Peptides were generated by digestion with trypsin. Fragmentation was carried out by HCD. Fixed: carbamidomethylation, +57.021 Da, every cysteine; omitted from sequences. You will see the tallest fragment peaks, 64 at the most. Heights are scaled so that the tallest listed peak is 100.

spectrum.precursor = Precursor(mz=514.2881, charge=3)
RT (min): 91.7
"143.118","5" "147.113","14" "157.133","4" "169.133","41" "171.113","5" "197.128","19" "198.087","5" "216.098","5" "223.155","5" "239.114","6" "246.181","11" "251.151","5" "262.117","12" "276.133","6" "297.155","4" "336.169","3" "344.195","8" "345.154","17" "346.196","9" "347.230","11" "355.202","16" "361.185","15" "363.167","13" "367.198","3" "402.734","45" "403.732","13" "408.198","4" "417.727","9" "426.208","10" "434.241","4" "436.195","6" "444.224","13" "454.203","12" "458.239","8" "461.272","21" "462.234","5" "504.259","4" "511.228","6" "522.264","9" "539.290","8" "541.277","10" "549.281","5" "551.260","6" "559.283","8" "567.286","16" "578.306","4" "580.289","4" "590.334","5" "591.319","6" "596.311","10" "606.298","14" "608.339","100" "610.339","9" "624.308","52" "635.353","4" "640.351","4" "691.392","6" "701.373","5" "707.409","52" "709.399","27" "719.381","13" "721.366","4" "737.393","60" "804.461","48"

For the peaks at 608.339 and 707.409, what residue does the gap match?
A gap of 99.070 fits valine (V), residue mass 99.068.

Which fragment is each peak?
* 143.118 = IG-CO internal
* 147.113 = y1
* 169.133 = PV-CO internal
* 171.113 = IG internal
* 197.128 = PV internal
* 198.087 = b3-H2O
* 216.098 = b3
* 223.155 = HI-CO internal
* 239.114 = TH internal
* 246.181 = y2
* 251.151 = HI internal
* 262.117 = FN internal
* 344.195 = PVF internal
* 345.154 = FNT-H2O internal
* 347.230 = y3
* 361.185 = VFN internal
* 363.167 = FNT internal
* 402.734 = y7^2
* 417.727 = b9^2
* 426.208 = a5
* 436.195 = b5-H2O
* 454.203 = b5
* 458.239 = PVFN internal
* 461.272 = y4
* 462.234 = VFNT internal
* 539.290 = a6
* 549.281 = b6-H2O
* 559.283 = PVFNT internal
* 567.286 = b6
* 590.334 = y5-H2O
* 591.319 = y5-NH3
* 596.311 = a7
* 606.298 = b7-H2O
* 608.339 = y5
* 624.308 = b7
* 707.409 = y6
* 709.399 = a8
* 719.381 = b8-H2O
* 737.393 = b8
* 804.461 = y7

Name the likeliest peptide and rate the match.
GGTTHIGLPVFNTVK (confidence 0.99)

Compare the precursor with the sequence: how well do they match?
The calculated value is m/z 514.2876, and the resulting error is +1.0 ppm.

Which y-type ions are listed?
y1, y2, y3, y4, y5, y6 and y7.

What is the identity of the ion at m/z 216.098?
Peak m/z 216.098 -> b3: the first 3 residues (GGT), charge 1+.